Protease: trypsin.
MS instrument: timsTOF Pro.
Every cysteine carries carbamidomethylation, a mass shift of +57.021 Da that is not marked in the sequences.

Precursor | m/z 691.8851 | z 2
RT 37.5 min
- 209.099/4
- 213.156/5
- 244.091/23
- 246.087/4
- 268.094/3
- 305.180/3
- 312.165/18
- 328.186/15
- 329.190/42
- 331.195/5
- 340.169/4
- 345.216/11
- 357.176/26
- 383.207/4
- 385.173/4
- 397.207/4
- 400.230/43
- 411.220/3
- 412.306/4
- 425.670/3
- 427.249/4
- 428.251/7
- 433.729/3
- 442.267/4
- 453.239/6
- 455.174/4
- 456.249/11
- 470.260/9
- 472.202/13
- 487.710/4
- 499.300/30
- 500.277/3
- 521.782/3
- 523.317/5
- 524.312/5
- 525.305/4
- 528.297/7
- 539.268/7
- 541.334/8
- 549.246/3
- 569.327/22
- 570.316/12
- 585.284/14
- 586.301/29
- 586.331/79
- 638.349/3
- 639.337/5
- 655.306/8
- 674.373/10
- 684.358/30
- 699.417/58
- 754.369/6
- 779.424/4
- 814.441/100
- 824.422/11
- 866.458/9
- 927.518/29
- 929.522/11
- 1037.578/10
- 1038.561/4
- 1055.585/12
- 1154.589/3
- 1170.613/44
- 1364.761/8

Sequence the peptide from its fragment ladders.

Taking the precursor at m/z 691.8851 with its charge of 2+, we get a neutral mass of 1381.756 Da.

With water plus a proton (19.018) as the starting point, the y ladder from the C-terminus reads:
y? 329.190: +310.172 = a gap, not read here
y? 400.230: +71.040 = A
y? 499.300: +99.070 = V
y? 586.331: +87.031 = S
y? 699.417: +113.086 = L/I
y? 814.441: +115.024 = D
y? 927.518: +113.077 = L/I
y? 1055.585: +128.067 = Q
y? 1170.613: +115.028 = D
Interval from the last y ion to the full peptide (MH+): 212.15 = a gap, perhaps L/I + V

Reading from the N-terminal end, the b series starts at a proton (1.007):
b2 213.156: +212.149 = a gap, perhaps L/I + V
b3 328.186: +115.030 = D
b4 456.249: +128.063 = Q
b5 569.327: +113.078 = L/I
b6 684.358: +115.031 = D

The steps fix (212.149 Da)DQLDLSVA(310.172 Da), where a mass stands for residues that they leave open. Each L may be isoleucine.

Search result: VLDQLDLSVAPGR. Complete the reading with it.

VL accounts for the 212.149 gap (calc. 212.152).
PGR accounts for the 310.172 gap (calc. 310.175).
Total: 1381.757 Da calculated, 1381.756 Da from the precursor.

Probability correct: 99%
Marked peaks: 213.156 b2; 244.091 int DQ; 312.165 y3-NH3; 328.186 b3; 329.190 y3; 357.176 int LDQ; 383.207 y4-NH3; 400.230 y4; 428.251 a4; 456.249 b4; 470.260 int LDQL; 472.202 int DQLD; 499.300 y5; 528.297 y10(2+); 541.334 a5; 569.327 b5; 586.331 y6; 684.358 b6; 699.417 y7; 779.424 b7-H2O; 814.441 y8; 866.458 b8-H2O; 927.518 y9; 1037.578 y10-H2O; 1038.561 y10-NH3; 1055.585 y10; 1170.613 y11